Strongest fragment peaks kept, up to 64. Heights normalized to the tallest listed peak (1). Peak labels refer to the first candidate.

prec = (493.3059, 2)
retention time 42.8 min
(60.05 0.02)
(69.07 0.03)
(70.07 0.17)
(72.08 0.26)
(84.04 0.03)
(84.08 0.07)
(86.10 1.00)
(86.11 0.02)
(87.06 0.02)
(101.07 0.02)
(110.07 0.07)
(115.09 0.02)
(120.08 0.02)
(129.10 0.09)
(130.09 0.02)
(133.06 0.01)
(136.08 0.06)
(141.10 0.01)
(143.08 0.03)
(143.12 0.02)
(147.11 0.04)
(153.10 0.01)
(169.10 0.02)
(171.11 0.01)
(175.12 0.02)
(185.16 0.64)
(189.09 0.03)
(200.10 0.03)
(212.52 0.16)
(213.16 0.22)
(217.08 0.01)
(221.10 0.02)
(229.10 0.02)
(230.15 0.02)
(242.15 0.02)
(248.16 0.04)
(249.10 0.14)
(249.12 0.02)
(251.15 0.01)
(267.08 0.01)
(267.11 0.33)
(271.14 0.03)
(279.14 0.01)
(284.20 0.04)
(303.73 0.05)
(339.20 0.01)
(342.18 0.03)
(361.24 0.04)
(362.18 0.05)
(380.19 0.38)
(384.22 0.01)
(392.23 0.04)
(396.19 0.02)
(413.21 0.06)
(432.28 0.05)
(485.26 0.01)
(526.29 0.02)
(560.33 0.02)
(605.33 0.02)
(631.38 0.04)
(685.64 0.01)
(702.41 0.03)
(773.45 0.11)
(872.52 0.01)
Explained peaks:
* 147.11 = y1
* 248.16 = y2
* 361.24 = y3
* 432.28 = y4
* 560.33 = y5
* 631.38 = y6
* 702.41 = y7
* 773.45 = y8
* 872.52 = y9
* 213.16 = b2
* 284.20 = b3
* 129.10 = y1-H2O
* 130.09 = y1-NH3
* 230.15 = y2-H2O
* 185.16 = a2
* 115.09 = internal AA-CO
* 143.08 = internal AA
* 143.12 = internal VA-CO
* 171.11 = internal VA
* 200.10 = internal AQ
* 242.15 = internal VAA
* 271.14 = internal AAQ
* 342.18 = internal AAAQ
* 384.22 = internal AQAL
* 72.08 = Imm-V
* 84.04 = Imm-Q-NH3
* 84.08 = Imm-K-NH3
* 86.10 = Imm-L/I
* 101.07 = Imm-Q
Suggested sequence: IVAAAQALTK, almost certain
PTMs: none
Monoisotopic mass: 984.5968 Da
Error: +0.5 ppm
Share of listed intensity explained: 61%
Bond coverage: 9 of 9
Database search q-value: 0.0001
Species: Fructobacillus tropaeoli
Neutral mass: 984.597 Da

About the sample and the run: This sample is of Fructobacillus tropaeoli origin. Conditions of this sample: strain: CRL 2034; material: cell-free extract; medium: MRSf; time: 24 h growth; extract: size-exclusion chromatography selenium peak fraction, trypsin digest. The protease here was trypsin. Fragmentation by HCD; spectra measured on Q Exactive HF.